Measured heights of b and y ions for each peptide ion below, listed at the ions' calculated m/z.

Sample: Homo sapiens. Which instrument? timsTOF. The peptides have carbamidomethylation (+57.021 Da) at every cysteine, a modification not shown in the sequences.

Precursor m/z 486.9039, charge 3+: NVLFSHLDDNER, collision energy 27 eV
418.2045=32 y3
449.7043=100 y7(2+)
493.2203=56 y8(2+)
533.2314=21 y4
561.3031=37 b5
566.7545=33 y9(2+)
623.2966=28 y10(2+)
648.2584=38 y5
761.3424=36 y6
898.4013=24 y7
985.4333=20 y8
1132.5018=7 y9

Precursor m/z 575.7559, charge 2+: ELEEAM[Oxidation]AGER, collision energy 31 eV
361.1830=55 y3
432.2201=17 y4
579.2555=50 y5
650.2927=100 y6
719.2916=31 b6
779.3352=56 y7
908.3778=26 y8

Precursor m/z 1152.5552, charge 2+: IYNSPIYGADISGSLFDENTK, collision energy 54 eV
491.2460=94 y4
753.3414=71 y6
953.4575=75 y8
1010.4789=85 y9
1207.5994=100 b11
1210.5950=81 y11

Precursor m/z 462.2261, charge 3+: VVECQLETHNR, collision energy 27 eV
264.1379=41 y4(2+)
289.1619=29 y2
328.1867=19 b3
426.2208=69 y3
527.2685=100 y4
529.2458=76 y8(2+)
593.7671=48 y9(2+)
616.2759=15 b5
643.3013=42 y10(2+)
656.3110=30 y5
769.3951=53 y6
897.4537=29 y7
1057.4844=29 y8
1186.5270=22 y9

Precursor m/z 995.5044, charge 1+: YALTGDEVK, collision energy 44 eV
348.1918=15 b3
375.2238=31 y3
547.2722=53 y5
621.2878=47 b6
648.3199=100 y6
750.3304=48 b7
761.4039=57 y7
832.4411=54 y8
849.3989=80 b8